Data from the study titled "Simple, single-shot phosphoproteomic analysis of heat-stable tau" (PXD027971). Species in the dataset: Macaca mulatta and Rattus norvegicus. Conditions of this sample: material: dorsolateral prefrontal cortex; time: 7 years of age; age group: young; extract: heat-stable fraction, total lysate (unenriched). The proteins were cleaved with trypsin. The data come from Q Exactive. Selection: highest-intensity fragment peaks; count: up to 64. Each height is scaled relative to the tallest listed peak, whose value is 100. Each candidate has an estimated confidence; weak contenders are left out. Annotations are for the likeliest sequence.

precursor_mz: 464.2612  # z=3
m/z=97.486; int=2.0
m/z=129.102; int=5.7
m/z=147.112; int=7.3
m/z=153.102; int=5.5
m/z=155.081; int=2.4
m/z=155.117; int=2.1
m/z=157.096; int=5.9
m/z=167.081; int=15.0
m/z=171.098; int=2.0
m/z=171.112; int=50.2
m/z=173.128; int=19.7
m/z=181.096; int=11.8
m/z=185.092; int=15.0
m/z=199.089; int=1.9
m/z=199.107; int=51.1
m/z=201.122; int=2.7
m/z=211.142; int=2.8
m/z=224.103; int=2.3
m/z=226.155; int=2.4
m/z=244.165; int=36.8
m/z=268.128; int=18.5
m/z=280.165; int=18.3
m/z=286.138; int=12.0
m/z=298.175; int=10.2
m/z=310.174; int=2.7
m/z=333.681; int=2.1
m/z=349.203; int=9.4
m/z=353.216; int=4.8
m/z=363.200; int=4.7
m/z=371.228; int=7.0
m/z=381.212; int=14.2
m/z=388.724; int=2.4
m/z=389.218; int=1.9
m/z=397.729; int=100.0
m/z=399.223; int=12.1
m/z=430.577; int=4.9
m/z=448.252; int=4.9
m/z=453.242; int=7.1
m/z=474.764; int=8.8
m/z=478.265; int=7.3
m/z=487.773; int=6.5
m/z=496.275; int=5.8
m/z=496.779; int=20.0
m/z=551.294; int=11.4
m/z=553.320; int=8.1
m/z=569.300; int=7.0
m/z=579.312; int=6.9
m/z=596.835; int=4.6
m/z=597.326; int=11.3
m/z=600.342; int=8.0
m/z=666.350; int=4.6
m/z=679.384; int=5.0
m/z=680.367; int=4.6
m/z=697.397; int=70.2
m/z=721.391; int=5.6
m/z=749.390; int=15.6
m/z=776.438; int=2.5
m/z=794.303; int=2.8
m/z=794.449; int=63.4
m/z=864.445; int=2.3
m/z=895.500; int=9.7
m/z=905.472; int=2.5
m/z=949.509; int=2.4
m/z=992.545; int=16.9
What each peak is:
y1	147.112
y2	244.165
y5	600.342
y6	697.397
y6^2	349.203
y7	794.449
y7^2	397.729
y8	895.500
y8^2	448.252
y9	992.545
y9^2	496.779
y10^2	553.320
y11^2	596.835
y12^3	430.577
b2	199.107
b3	286.138
b4	399.223
b5	496.275
b6	597.326
y1-H2O	129.102
y2-H2O	226.155
y6-H2O	679.384
y6-NH3	680.367
y7-H2O	776.438
y7-H2O^2	388.724
y7-NH3^2	389.218
y9-H2O^2	487.773
b2-H2O	181.096
b3-H2O	268.128
b4-H2O	381.212
b5-H2O	478.265
b6-H2O	579.312
a2	171.112
a4	371.228
int(PS-CO)	157.096
int(PS-H2O)	167.081
int(SL-CO)	173.128
int(PS)	185.092
int(SL)	201.122
int(LP)	211.142
int(PSL-H2O)	280.165
int(PSL)	298.175
int(PPARE)	551.294
First choice: TPSLPTPPAREPK [0.95]
Modified residues: none; Elemental formula: C62H103N17O19; Theoretical neutral mass: 1389.7616 Da; Precursor mass error: +0.1 ppm; Organism: Macaca mulatta; Neutral mass: 1389.762 Da